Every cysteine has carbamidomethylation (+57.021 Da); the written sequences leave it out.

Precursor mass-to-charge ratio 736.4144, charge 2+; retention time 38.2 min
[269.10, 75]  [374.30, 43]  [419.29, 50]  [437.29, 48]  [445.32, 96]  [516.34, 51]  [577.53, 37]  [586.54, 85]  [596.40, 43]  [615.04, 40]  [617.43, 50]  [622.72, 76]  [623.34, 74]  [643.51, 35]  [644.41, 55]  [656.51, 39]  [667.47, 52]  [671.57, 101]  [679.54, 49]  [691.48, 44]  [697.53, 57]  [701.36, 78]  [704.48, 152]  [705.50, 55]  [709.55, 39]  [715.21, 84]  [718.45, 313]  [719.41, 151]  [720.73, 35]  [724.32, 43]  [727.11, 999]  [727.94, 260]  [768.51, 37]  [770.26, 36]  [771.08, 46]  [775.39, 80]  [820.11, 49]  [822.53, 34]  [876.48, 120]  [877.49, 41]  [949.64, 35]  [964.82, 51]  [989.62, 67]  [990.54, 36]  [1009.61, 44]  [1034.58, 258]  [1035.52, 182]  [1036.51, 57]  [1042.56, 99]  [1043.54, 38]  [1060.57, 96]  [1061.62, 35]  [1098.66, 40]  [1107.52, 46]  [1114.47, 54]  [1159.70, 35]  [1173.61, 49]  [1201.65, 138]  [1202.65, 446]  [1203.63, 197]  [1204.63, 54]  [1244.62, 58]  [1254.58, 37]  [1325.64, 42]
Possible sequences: {"QALVALTASTAAAQR": 0.99}
Molecular formula: C62H110N20O21
Calculated monoisotopic mass: 1470.8154 Da
From protein: Antiviral helicase (CHLRE_11g482483v5, A0A2K3D8T8)
Location: 1420-1434
Species: Chlamydomonas reinhardtii
Neutral mass: 1470.814 Da
Order taken from the database: Q1-L3, A13-R15
Annotation: 374.30 -> y3, 445.32 -> y4, 516.34 -> y5, 596.40 -> b6, 617.43 -> y6, 679.54 -> b7-18, 697.53 -> b7, 704.48 -> y7, 705.50 -> y7 isotope, 727.11 -> parent-18^2, 768.51 -> b8, 775.39 -> y8, 876.48 -> y9, 877.49 -> y9 isotope, 989.62 -> y10, 990.54 -> y10 isotope, 1009.61 -> b11-18, 1042.56 -> y11-18, 1060.57 -> y11, 1061.62 -> y11 isotope, 1098.66 -> b12, 1159.70 -> y12

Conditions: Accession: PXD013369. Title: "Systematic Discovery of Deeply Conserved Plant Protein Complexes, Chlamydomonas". Organism of origin: Chlamydomonas reinhardtii. Experimental condition: run type: fraction series; material: whole cells; fraction: 50. The digestion used trypsin. The peptide ions were fragmented by CID. MS2 resolution: low (0.5 m/z tolerance).